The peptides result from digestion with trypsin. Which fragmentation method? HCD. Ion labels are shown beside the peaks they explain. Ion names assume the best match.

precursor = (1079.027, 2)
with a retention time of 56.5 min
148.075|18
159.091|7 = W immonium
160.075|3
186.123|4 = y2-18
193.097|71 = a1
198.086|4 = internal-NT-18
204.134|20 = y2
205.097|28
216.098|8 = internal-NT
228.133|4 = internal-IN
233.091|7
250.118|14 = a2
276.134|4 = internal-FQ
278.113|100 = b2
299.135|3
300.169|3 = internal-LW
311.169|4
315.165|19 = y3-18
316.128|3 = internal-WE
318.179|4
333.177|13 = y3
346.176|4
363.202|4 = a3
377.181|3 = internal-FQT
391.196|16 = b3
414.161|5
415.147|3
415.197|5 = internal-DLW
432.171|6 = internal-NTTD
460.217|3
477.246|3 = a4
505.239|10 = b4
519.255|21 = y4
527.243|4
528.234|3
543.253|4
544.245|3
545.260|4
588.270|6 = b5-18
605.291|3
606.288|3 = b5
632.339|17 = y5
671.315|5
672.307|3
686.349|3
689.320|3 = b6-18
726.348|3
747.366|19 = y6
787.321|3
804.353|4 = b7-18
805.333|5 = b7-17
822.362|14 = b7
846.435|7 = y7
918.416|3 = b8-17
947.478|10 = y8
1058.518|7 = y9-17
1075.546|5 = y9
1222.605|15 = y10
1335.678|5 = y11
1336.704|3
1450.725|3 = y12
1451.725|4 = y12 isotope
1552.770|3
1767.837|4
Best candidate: [+57.0215]-YGINTTDIFQTVDLWEGK (0.70)